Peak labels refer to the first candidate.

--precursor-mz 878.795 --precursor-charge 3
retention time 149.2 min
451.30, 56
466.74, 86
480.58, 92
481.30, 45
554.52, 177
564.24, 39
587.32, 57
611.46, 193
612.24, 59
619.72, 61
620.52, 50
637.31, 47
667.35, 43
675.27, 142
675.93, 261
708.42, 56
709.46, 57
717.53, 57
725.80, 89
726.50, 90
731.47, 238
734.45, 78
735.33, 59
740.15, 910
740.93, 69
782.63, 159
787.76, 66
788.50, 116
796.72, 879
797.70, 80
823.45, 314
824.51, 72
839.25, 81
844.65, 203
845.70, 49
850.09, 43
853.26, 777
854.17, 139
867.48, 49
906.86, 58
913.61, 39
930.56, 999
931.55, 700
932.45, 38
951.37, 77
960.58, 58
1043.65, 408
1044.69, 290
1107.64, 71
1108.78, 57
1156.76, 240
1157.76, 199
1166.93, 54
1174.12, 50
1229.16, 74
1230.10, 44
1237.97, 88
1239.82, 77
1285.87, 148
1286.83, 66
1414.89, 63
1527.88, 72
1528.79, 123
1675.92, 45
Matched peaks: y5 (587.32) | y6 +F (734.45) | y8 +PV (930.56) | y9 +L (1043.65) | y10 +I (1156.76) | y11 +E (1285.87) | y13 +NQ (1527.88) | b3 +[TMTpro]-NFA (637.31) | b4 +A (708.42) | b5 +D (823.45) | b6 +H (960.58) | b7 +F (1107.64) | b7 2+ (554.52) | b8 2+ +N (611.46) | b9 2+ +Q (675.27) | b10 2+ +E (740.15) | b11 2+ +I (796.72) | b12 2+ +L (853.26) | y8-NH3 (913.61) | b5 isotope (824.51) | y8 isotope (931.55) | y9 isotope (1044.69) | y10 isotope (1157.76) | y11 isotope (1286.83)
Potential peptides:
  [TMTpro]-NFAADHFNQEILPVFLNANR (prob. 0.99)
Modifications: a TMTpro tag on the N-terminus; Molecular formula: C114[13C]7H181N31[15N]2O33; Backbone bonds with an ion: 12 of 19; Order not fixed by the main ion series: N1-A3, P13-V14, L16-R20

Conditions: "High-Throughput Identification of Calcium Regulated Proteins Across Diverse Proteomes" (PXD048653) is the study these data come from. The biological material was derived from Homo sapiens. Recorded for this sample: strain: HEK293T; material: cell lysate, soluble fraction after heating; treatment: thermal gradient 42-62 °C (PISA); fraction: 2. Proteolysis was carried out with trypsin. Mass spectrometer Orbitrap Eclipse, fragmentation CID. Fragment m/z values are accurate only to about 0.5.